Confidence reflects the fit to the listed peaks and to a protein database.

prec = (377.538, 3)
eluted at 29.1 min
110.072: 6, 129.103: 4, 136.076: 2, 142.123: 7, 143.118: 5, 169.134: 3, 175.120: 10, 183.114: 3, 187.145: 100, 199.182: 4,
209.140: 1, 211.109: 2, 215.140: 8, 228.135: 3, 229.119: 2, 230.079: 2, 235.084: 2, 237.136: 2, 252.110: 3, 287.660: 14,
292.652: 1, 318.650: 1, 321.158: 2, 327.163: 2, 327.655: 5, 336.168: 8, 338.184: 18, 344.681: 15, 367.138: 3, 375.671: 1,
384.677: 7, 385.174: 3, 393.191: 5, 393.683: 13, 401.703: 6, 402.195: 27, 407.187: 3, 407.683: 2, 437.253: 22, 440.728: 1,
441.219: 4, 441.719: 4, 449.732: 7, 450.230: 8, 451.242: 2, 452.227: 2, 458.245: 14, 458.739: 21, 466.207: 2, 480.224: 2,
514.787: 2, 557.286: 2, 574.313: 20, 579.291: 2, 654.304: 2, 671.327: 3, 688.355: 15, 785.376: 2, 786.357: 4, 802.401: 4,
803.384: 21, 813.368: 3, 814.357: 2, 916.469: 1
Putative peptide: TILN[Deamidated]NHVYR
Match probability: 99%
PTMs: deamidation on N4
Calculated monoisotopic mass: 1129.5880 Da
Bonds covered: 7 of 8
Protein: Protein O-glucosyltransferase 3 (POGLUT3, Q7Z4H8)
Location: 197-205
Species: Homo sapiens
Order not shown by the fragments: T1-I2
Interpreted peaks:
* 187.145 = a2+
* 402.195 = y6++
* 437.253 = y3+
* 458.739 = y7++
* 803.384 = y6+
* 574.313 = y4+
* 338.184 = y2+
* 344.681 = y5++
* 688.355 = y5+
* 287.660 = y4++
* 393.683 = y6-NH3++
* 175.120 = y1+
* 215.140 = b2+
* 336.168 = y5-NH3++
* 110.072 = Imm-H
* 786.357 = y6-NH3+
* 252.110 = int NH
* 367.138 = int N[Deamidated]NH
* 671.327 = y5-NH3+
* 321.158 = y2-NH3+
* 230.079 = int N[Deamidated]N
* 136.076 = Imm-Y
* 466.207 = int N[Deamidated]NHV
* 229.119 = int LN[Deamidated]
* 237.136 = int HV
* 480.224 = int LN[Deamidated]NH
* 916.469 = y7+
* 209.140 = int HV-CO

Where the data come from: organism=Homo sapiens. Fragmented by HCD.